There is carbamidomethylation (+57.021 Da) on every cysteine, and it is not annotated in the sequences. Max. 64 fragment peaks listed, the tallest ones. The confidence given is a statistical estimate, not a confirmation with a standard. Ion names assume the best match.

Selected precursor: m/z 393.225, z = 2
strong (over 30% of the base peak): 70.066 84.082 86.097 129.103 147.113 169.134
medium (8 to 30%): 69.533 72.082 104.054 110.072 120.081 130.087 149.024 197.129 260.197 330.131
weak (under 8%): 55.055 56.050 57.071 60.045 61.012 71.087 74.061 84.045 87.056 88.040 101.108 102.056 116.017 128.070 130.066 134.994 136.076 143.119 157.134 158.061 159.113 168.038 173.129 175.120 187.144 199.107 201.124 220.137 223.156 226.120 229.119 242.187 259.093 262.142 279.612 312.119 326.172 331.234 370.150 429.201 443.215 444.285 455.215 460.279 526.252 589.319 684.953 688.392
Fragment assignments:
- y1 +K, 147.113
- y2 +L, 260.197
- y3 +A, 331.234
- y4 +E, 460.279
- y5 +E, 589.319
- b2 +VP, 197.129
- b3 +E, 326.172
- b4 +E, 455.215
- b5 +A, 526.252
- y1-H2O, 129.103
- y1-NH3, 130.087
- y2-H2O, 242.187
- a2, 169.134
- int(EE), 259.093
- int(EEA-H2O), 312.119
- int(EEA), 330.131
- int(EEAL), 443.215
- immonium P, 70.066
- immonium V, 72.082
- immonium E-H2O, 84.045
- immonium K-NH3, 84.082
- immonium L/I, 86.097
- immonium K, 101.108
- immonium E, 102.056
Sequence: VPEEALK
Chance of being right: 0.90
Close rivals: PVEEALK (0.05)
Two adjacent residues could be the other way round.
Theoretical neutral mass: 784.4331 Da; Observed mass: 784.435 Da

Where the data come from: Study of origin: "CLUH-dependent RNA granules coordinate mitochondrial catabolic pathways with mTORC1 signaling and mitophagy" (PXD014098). The specimen is from Mus musculus. Protease: trypsin. Instrument: Q Exactive; fragmentation: HCD.